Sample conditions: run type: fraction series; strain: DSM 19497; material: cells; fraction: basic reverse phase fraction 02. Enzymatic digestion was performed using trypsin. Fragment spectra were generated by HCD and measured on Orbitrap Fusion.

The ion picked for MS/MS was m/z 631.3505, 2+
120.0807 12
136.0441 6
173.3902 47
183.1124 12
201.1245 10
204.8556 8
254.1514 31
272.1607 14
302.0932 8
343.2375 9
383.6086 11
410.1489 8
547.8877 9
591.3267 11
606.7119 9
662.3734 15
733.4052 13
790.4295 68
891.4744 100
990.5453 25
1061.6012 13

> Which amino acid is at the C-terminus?
Arginine [R].

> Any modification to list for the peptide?
No.

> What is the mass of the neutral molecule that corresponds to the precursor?
Neutral mass = 2 × (m/z − 1.00728) = 1260.686 Da.

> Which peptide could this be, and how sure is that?
LSAVTGAAMVVSR (confident)

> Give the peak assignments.
b2-H2O 183.11 | b2 201.12 | b3-H2O 254.15 | b3 272.16 | y5 591.33 | y6 662.37 | y7 733.41 | y8 790.43 | y9 891.47 | y10 990.55

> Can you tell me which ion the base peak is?
The m/z 891.4744 peak is y9, meaning the last 9 residues (TGAAMVVSR), charge 1+.

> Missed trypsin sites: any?
Zero missed sites.

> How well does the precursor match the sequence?
Calculation gives m/z 631.3503, hence an error of +0.3 ppm.

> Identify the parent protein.
Hyaluronan synthase (hyaD2, A0A0D8FWF3), residues 578 to 590.